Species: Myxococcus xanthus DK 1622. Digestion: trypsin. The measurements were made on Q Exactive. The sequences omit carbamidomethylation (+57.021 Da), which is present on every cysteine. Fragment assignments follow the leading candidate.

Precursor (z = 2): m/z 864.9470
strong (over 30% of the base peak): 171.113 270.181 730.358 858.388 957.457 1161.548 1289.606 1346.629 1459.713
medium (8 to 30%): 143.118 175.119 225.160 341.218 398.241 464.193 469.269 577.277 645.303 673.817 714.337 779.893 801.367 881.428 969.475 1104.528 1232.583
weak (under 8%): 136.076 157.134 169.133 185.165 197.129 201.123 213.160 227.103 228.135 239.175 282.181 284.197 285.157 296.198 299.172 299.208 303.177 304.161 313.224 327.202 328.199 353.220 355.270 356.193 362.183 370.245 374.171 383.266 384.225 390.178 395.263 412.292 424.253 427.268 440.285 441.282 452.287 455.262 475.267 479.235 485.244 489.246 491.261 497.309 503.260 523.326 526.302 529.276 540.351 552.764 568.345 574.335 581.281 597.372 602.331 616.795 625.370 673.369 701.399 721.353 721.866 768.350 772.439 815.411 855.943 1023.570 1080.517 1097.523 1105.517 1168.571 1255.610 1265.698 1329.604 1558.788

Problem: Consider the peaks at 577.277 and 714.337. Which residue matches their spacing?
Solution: The gap is 137.060, which matches histidine (H), residue mass 137.059.

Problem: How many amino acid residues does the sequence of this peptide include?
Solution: Length: 17 residues.

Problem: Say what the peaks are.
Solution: 175.119 [y1 +R], 304.161 [y2 +E], 464.193 [y3 +C], 577.277 [y4 +L], 714.337 [y5 +H], 801.367 [y6 +S], 858.388 [y7 +G], 957.457 [y8 +V], 479.235 [y8 2+], 1104.528 [y9 +F], 552.764 [y9 2+], 1161.548 [y10 +G], 581.281 [y10 2+], 1232.583 [y11 +A], 616.795 [y11 2+], 1289.606 [y12 +G], 645.303 [y12 2+], 1346.629 [y13 +G], 673.817 [y13 2+], 1459.713 [y14 +L], 730.358 [y14 2+], 1558.788 [y15 +V], 779.893 [y15 2+], 815.411 [y16 2+ +A], 171.113 [b2 +VA], 270.181 [b3 +V], 383.266 [b4 +L], 440.285 [b5 +G], 497.309 [b6 +G], 568.345 [b7 +A], 625.370 [b8 +G], 772.439 [b9 +F], 1265.698 [b14], 1329.604 [y13-NH3], 721.353 [y14-H2O 2+], 143.118 [a2], 355.270 [a4], 412.292 [a5], 540.351 [a7], 597.372 [a8], 855.943 [p-H2O 2+], 185.165 [internal VL-CO], 213.160 [internal VL], 228.135 [internal LGG], 284.197 [internal AVL], 299.172 [internal LGGA], 327.202 [internal VLGG], 341.218 [internal AVLG]

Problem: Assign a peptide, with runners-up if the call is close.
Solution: VAVLGGAGFVGSHLCER (very strong, 99%)

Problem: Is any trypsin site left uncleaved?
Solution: No missed sites.

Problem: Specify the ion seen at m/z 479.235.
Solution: m/z 479.235: y8 2+, the last 8 residues (VGSHLCER), charge 2+.

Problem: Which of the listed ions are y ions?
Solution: y1, y2, y3, y4, y5, y6, y7, y8, y9, y10, y11, y12, y13, y14, y15 and y16.